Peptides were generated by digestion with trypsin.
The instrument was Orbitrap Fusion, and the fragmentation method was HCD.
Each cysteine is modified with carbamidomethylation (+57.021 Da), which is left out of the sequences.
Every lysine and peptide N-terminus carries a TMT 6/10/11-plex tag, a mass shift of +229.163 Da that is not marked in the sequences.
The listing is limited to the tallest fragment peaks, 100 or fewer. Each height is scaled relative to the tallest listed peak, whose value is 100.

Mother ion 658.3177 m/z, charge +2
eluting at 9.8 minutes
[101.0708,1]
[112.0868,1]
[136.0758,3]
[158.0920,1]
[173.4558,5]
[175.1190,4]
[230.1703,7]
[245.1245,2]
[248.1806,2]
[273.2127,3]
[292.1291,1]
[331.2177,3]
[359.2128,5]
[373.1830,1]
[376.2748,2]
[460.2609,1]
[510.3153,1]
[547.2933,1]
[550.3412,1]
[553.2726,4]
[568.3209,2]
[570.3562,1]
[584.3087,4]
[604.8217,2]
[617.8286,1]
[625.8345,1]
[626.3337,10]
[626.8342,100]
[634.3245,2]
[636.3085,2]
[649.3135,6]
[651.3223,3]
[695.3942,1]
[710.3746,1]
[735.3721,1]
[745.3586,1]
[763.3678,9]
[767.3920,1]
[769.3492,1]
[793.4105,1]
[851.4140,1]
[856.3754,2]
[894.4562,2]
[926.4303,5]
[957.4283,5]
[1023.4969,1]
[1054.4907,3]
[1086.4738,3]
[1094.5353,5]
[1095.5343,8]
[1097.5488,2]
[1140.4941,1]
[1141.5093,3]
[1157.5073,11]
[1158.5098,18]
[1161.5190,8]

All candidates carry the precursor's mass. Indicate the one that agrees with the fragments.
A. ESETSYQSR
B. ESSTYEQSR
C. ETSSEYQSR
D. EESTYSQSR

C fits best.

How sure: 99%
Peaks accounted for: 101.0708 [immonium Q], 112.0868 [immonium R-NH3], 136.0758 [immonium Y], 158.0920 [y(1)-NH3], 175.1190 [y(1)], 230.1703 [tag ion], 245.1245 [y(2)-NH3], 331.2177 [a(1)], 359.2128 [b(1)], 373.1830 [y(3)-NH3], 460.2609 [b(2)], 547.2933 [b(3)], 553.2726 [y(4)], 634.3245 [b(4)], 649.3135 [precursor-H2O^2+], 735.3721 [a(5)], 745.3586 [b(5)-H2O], 763.3678 [b(5)], 769.3492 [y(6)], 856.3754 [y(7)], 926.4303 [b(6)], 957.4283 [y(8)], 1054.4907 [b(7)]